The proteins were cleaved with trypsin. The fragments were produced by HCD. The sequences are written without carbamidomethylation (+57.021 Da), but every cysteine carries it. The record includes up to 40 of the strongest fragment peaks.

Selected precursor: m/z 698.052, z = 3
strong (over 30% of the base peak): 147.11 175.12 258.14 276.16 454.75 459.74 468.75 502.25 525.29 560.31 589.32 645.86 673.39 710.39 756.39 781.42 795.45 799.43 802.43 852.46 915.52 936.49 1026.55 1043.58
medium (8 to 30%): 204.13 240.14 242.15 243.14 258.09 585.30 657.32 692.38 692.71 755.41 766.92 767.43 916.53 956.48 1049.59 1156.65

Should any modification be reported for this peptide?
Nope.

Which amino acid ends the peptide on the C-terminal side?
Lysine, written K.

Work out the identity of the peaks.
y1 at 147.11, y5 at 560.31, y6 at 673.39, y7 at 802.43, y8 at 915.52, y9 at 1043.58, y10 at 1156.65, b5 at 585.30, b7 at 799.43, b8 at 936.49, b8^2+ at 468.75, b9 at 1049.59, b9^2+ at 525.29, b10^2+ at 589.32, b11^2+ at 645.86, b12^2+ at 710.39, b13^2+ at 766.92, b14^2+ at 795.45, b15^2+ at 852.46, y2-18 at 258.14, y9-17 at 1026.55, b7-18 at 781.42, b8-18^2+ at 459.74, parent-17^3+ at 692.38, internal-LQ at 242.15, internal-EI at 243.14, b13^2+ isotope at 767.43

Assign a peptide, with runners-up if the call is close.
LREGEITHLQLEIGNLEK, probability 99%

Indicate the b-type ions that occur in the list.
b5, b7, b8, b9, b10, b11, b12, b13, b14 and b15.

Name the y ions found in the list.
y1, y5, y6, y7, y8, y9 and y10.

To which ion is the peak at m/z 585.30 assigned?
m/z 585.30 = b5; the first 5 residues (LREGE), charge 1+.

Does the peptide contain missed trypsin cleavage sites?
The count is 1, after R2.